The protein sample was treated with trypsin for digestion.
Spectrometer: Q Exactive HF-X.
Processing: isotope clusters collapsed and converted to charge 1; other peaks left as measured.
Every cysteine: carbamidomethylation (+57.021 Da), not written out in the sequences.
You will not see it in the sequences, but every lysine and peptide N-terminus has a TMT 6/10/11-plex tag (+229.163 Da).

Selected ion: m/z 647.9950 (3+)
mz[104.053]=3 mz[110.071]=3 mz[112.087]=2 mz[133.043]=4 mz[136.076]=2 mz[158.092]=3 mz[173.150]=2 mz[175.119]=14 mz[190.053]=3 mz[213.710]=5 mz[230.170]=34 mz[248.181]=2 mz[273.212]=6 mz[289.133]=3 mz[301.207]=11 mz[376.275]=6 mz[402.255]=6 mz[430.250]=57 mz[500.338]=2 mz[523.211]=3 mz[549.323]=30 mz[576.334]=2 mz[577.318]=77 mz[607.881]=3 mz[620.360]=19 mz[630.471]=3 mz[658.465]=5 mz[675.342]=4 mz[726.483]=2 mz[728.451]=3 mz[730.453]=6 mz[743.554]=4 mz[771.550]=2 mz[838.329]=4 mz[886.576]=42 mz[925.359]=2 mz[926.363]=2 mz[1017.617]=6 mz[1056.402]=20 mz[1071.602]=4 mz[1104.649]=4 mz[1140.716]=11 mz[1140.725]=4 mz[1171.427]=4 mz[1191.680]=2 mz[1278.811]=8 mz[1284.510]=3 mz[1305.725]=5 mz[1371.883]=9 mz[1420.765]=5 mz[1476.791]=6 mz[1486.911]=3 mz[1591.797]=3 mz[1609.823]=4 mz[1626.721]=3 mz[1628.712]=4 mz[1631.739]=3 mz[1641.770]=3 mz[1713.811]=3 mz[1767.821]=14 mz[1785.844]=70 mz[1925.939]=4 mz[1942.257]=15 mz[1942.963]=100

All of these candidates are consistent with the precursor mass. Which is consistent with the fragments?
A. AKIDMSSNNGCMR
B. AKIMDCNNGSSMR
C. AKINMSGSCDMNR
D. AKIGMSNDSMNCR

A.

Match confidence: near certain, 99%
Peak assignments: 175.119 [y1], 523.211 [y4], 838.329 [y7], 925.359 [y8], 1056.402 [y9], 1171.427 [y10], 1284.510 [y11], 1641.770 [y12], 301.207 [b1], 658.465 [b2], 771.550 [b3], 886.576 [b4], 1017.617 [b5], 1104.649 [b6], 1191.680 [b7], 1305.725 [b8], 1476.791 [b10], 158.092 [y1-NH3], 289.133 [y2-NH3], 273.212 [a1], 630.471 [a2], 743.554 [a3], 104.053 [imm(M)], 112.087 [imm(R-NH3)], 133.043 [imm(C(cam))], 230.170 [intact tag], 926.363 [y8 13C]